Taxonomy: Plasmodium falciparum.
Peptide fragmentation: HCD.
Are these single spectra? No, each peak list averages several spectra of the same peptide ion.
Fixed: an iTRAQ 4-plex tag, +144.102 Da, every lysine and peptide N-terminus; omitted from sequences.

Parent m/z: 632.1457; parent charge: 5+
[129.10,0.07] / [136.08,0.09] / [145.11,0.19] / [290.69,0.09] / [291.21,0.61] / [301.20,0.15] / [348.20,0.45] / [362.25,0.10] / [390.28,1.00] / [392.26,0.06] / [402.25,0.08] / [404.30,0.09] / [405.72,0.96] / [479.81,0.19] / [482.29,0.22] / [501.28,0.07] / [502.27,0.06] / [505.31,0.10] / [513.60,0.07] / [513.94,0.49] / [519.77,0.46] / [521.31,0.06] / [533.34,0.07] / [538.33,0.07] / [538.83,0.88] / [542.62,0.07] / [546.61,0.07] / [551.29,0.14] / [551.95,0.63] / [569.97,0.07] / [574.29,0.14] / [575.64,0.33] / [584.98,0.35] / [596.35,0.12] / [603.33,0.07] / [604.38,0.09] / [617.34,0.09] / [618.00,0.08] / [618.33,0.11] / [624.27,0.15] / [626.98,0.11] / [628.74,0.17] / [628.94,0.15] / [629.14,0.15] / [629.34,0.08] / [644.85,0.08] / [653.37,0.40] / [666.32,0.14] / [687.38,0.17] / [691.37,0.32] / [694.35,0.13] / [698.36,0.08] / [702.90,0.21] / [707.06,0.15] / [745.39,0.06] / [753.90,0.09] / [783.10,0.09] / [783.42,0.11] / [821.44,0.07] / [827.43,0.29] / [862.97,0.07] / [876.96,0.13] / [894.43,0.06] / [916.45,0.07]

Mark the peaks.
| m/z | ion |
|---|---|
| 390.28 | y2 |
| 405.72 | b4^2 |
| 538.83 | y7^2 |
| 551.95 | b10^3 |
| 291.21 | y1 |
| 513.94 | b9^3 |
| 519.77 | b6^2 |
| 348.20 | b3^2 |
| 653.37 | y9^2 |
| 584.98 | b11^3 |
| 691.37 | y5 |
| 827.43 | b10^2 |
| 482.29 | y6^2 |
| 702.90 | y10^2 |
| 145.11 | cleaved tag |
| 628.74 | precursor-NH3^5 |
| 629.14 | precursor-NH3^5 M+2 |
| 628.94 | precursor-NH3^5 M+1 |
| 707.06 | y15^3 |
| 574.29 | int KGED |
| 694.35 | b14^3 |
| 876.96 | b11^2 |
| 596.35 | y8^2 |
| 783.42 | y17^3 M+1 |
| 618.33 | b12^3 M+1 |
| 505.31 | y3 |
| 136.08 | immonium Y |
| 783.10 | y17^3 |
| 290.69 | b2^2 |
| 618.00 | b12^3 |
| 629.34 | precursor-NH3^5 M+3 |
| 644.85 | y9-NH3^2 |
| 821.44 | y18^3 |
| 502.27 | int DNK |

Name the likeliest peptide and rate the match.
{"YKDDLDNKDNVVNDIKGEDVK": "confident, 99%"}

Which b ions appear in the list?
b2, b3, b4, b6, b9, b10, b11, b12 and b14.

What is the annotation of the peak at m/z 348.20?
m/z 348.20, ion b3^2, the first 3 residues (YKD), charge 2+.

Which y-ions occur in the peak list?
y1, y2, y3, y5, y6, y7, y8, y9, y10, y15, y17 and y18.